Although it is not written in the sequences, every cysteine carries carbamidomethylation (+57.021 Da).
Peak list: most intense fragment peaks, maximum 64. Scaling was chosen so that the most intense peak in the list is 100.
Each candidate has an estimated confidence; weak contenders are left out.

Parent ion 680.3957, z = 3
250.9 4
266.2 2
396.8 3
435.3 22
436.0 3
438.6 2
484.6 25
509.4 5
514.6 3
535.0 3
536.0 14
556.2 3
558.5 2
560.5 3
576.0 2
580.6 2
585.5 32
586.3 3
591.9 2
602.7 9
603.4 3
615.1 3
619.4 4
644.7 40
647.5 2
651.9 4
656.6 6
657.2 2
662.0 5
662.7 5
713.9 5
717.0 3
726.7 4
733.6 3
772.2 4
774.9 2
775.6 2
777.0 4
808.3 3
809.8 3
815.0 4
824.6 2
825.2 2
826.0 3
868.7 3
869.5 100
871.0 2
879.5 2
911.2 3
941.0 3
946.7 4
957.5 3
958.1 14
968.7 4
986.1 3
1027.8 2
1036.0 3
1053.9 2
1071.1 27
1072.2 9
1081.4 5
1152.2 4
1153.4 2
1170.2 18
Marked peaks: 772.2 y7, 869.5 y8 +P, 435.3 y8²⁺, 484.6 y9²⁺ +V, 1081.4 y10 +I, 556.2 b5, 657.2 b6 +T, 958.1 b9 +SDV, 1071.1 b10 +I, 536.0 b10²⁺, 1170.2 b11 +V, 585.5 b11²⁺, 662.7 b13²⁺ +PG, 726.7 b14²⁺ +Q, 1072.2 b10 iso1
Interpretation: TLNNLTSDVIVPGQTLLLK (high)
Modified residues: none; Elemental formula: C91H159N23O29; Monoisotopic mass: 2038.1674 Da; Precursor mass error: -1.0 ppm; Intensity explained: 59%; Protein match: Peptidoglycan hydrolase (C8U37_109147, A0A2T5IKN3); Position in protein: 744-762; Observed mass: 2038.165 Da; Order not fixed by the main ion series: T1-L5, S7-V9, T15-K19

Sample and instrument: Organism of origin: Trichococcus patagoniensis. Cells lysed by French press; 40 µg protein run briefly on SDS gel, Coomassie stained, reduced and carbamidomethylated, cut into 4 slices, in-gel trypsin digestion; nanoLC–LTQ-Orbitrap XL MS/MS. Experimental condition: strain: DSM 18806T; material: cells; treatment: growth at 30 °C; extract: French press lysate, in-gel tryptic digest; fraction: gel slice d. The protease here was trypsin. Spectra were acquired by CID fragmentation. The fragment scans are low resolution (about ±0.5 m/z).